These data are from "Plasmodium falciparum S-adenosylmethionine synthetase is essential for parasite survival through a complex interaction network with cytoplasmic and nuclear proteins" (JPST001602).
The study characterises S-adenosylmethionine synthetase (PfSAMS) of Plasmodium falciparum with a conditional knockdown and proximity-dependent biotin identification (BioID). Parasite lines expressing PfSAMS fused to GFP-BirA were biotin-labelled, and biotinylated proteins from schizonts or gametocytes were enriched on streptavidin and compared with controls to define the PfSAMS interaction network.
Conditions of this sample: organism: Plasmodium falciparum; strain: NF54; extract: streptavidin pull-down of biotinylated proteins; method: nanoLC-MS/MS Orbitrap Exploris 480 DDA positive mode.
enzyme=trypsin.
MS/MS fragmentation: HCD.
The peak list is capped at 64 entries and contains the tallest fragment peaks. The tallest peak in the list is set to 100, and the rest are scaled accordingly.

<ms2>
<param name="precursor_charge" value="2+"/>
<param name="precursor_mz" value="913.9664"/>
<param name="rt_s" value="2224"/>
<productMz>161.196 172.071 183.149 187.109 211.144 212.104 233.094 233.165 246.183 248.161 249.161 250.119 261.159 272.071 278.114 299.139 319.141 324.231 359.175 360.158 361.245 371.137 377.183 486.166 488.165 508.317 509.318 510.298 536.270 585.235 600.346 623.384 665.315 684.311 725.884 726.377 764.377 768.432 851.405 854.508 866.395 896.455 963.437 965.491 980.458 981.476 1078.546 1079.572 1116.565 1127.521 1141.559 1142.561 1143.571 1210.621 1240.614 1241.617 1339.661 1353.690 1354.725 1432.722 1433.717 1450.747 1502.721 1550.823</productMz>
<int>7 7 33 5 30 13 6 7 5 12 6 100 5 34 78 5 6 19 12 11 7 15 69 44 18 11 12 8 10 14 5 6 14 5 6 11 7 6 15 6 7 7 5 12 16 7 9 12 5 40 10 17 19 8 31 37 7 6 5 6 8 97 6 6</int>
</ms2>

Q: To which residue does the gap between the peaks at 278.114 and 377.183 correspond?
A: The gap comes to 99.069. The residue that fits is valine (V), residue mass 99.068.

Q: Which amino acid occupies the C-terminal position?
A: Lysine, i.e. K.

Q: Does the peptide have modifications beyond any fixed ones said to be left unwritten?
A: No, none to report.

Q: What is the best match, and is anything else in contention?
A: NYVPIIFESVENSTSK
Estimated confidence: very high

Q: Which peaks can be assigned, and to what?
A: 183.149 is PI-CO internal, 187.109 is SV internal, 211.144 is PI internal, 233.165 is IF-CO internal, 250.119 is a2, 261.159 is IF internal, 278.114 is b2, 324.231 is PII internal, 359.175 is b3-H2O, 360.158 is b3-NH3, 377.183 is b3, 536.270 is y5, 665.315 is y6, 725.884 is y13(2+), 764.377 is y7, 851.405 is y8, 963.437 is y9-NH3, 980.458 is y9, 1127.521 is y10, 1240.614 is y11, 1241.617 is y11 M+1, 1353.690 is y12, 1432.722 is y13-H2O, 1433.717 is y13-NH3, 1450.747 is y13

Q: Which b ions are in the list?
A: b2 and b3.

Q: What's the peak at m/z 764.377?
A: For m/z 764.377, the assignment is y7: the last 7 residues (VENSTSK), charge 1+.

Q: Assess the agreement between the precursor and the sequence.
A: Calculated m/z 913.9622 implies an error of +4.6 ppm.